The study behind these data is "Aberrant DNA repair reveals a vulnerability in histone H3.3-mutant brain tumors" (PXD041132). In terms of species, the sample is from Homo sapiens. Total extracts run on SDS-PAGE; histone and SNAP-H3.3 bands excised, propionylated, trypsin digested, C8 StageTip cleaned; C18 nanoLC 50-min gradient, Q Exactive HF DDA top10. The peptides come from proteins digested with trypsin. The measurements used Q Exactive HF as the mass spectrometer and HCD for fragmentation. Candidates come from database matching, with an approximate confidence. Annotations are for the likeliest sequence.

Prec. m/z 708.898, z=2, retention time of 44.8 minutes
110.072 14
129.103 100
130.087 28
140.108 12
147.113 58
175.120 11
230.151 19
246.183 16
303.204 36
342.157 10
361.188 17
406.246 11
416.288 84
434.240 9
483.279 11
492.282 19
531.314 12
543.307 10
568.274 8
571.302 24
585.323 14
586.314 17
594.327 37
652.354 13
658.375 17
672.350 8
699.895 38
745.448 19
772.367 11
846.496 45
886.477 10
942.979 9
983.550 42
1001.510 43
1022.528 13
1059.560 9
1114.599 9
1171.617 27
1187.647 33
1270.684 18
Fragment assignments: 129.103 y_1-H2O, 416.288 y_4, 147.113 y_1, 846.496 y_8, 1001.510 b_9, 983.550 y_9, 699.895 precursor-H2O++, 594.327 y_11++, 303.204 y_3, 1187.647 y_11, 130.087 y_1-NH3, 1171.617 b_11, 571.302 b_5, 230.151 b_2, 745.448 y_7, 492.282 y_9++, 1270.684 b_12, 586.314 b_11++, 658.375 y_12++, 246.183 y_2, 110.072 imm H, 585.323 y_11-H2O++, 531.314 y_5, 483.279 y_9-H2O++, 406.246 a_4, 342.157 int. GFH, 543.307 a_5, 886.477 b_8, 434.240 b_4, 1114.599 b_10, 672.350 b_6
Peptide candidates: {"TKGFHTTIDIGVK": "confident, 99%"}
Elemental formula: C64H105N17O19; Calculated monoisotopic mass: 1415.7773 Da; Matched intensity: 89%; Backbone bonds with an ion: 10 of 12; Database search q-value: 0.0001; Organism: Homo sapiens; Neutral mass: 1415.781 Da